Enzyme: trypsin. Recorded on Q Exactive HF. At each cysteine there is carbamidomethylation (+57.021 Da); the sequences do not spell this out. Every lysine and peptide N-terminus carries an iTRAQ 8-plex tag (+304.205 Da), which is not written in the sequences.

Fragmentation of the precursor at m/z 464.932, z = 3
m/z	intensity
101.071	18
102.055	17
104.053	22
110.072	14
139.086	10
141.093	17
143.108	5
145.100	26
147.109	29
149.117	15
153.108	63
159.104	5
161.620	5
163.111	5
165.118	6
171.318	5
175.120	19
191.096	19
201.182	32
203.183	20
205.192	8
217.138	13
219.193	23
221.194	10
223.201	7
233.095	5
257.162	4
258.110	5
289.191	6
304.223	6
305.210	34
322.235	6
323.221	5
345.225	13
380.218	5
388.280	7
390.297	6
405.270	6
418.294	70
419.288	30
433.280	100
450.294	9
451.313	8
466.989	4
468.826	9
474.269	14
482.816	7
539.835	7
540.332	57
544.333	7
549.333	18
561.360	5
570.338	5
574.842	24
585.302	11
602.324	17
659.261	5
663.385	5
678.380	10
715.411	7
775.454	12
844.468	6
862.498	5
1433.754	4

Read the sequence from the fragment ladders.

Given a precursor m/z of 464.932 and a charge of 3+, the neutral mass equals 1391.774 Da.

With water plus a proton (19.018) as the starting point, the y ladder from the C-terminus reads:
y1 175.120: +156.102 = R
y3 345.225: +170.105 = a gap, perhaps A + V, or G + L/I
y4 474.269: +129.044 = E
y5 602.324: +128.055 = Q
y6 715.411: +113.087 = L/I
y7 844.468: +129.057 = E
From the last y ion to the whole peptide (MH+): 548.31 = a gap, perhaps F + P, or L/I + M, or M(+15.99) + P, after taking off the terminal +304.21

b series, N-terminal residue first, counted from a proton (1.007):
b1 418.294: +417.287 = L/I with the terminal +304.21
b2 549.333: +131.039 = M
b3 678.380: +129.047 = E

The steps fix LMELQE[170.105 Da]R, where a mass stands for residues that they leave open. Each L may be isoleucine.

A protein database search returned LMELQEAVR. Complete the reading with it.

- AV: calculated 170.106, observed 170.105
Peptide mass: 1391.775 Da (calculated).

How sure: very strong
Assignments:
mz,ion
101.071,immonium Q
102.055,immonium E
104.053,immonium M
175.120,y1+
257.162,y2-NH3+
345.225,y3+
390.297,a1+
418.294,b1+
474.269,y4+
549.333,b2+
585.302,y5-NH3+
602.324,y5+
678.380,b3+
715.411,y6+
844.468,y7+